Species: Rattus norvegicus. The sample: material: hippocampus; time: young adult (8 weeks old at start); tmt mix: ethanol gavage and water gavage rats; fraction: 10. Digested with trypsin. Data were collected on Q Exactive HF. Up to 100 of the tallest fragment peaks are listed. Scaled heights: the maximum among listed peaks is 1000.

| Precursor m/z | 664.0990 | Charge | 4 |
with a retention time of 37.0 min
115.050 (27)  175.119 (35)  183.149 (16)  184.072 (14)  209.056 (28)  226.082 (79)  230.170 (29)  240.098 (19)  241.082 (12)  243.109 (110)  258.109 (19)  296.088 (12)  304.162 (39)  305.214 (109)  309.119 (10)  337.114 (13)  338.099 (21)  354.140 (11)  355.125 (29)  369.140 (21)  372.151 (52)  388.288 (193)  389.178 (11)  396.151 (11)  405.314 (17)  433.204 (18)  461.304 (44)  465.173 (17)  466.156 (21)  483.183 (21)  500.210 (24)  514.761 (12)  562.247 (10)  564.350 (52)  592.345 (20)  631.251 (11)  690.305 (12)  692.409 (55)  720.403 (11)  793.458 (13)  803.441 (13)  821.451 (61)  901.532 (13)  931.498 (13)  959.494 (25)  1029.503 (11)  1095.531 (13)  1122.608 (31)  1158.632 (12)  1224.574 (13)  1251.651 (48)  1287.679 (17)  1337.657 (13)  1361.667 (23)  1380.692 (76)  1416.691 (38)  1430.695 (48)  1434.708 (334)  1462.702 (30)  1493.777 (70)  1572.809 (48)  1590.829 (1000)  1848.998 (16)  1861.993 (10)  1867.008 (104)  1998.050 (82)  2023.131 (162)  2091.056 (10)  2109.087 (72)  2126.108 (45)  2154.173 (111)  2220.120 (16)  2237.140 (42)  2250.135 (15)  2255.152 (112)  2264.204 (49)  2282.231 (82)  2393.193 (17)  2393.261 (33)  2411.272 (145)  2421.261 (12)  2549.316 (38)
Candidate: NQEQMK(tmtpro)PLEEK(tmtpro)QEEER
Reliability: confident
Chemical formula: C99[13C]14H187N27[15N]4O39S | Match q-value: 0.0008 | Protein: 26S proteasome regulatory subunit 4 (Psmc1, P62193) | Residues: 81-96 | Protein's organism: Rattus norvegicus | Residues whose order the peaks leave open: N1-Q2
Fragment annotation: 175.119 (y1+) | 226.082 (b2-NH3+) | 240.098 (QE-H2O internal) | 243.109 (b2+) | 258.109 (QE internal) | 304.162 (y2+) | 305.214 (intact tag) | 354.140 (b3-H2O+) | 355.125 (b3-NH3+) | 372.151 (b3+) | 433.204 (y3+) | 483.183 (b4-NH3+) | 500.210 (b4+) | 562.247 (y4+) | 564.350 (MK(tmtpro) internal) | 631.251 (b5+) | 690.305 (y5+) | 692.409 (QMK(tmtpro) internal) | 821.451 (EQMK(tmtpro) internal) | 901.532 (PLEEK(tmtpro) internal) | 1122.608 (y6+) | 1251.651 (y7+) | 1380.692 (y8+) | 1493.777 (y9+) | 1572.809 (y10-H2O+) | 1590.829 (y10+) | 2023.131 (y11+) | 2154.173 (y12+) | 2264.204 (y13-H2O+) | 2282.231 (y13+) | 2393.261 (y14-H2O+) | 2411.272 (y14+)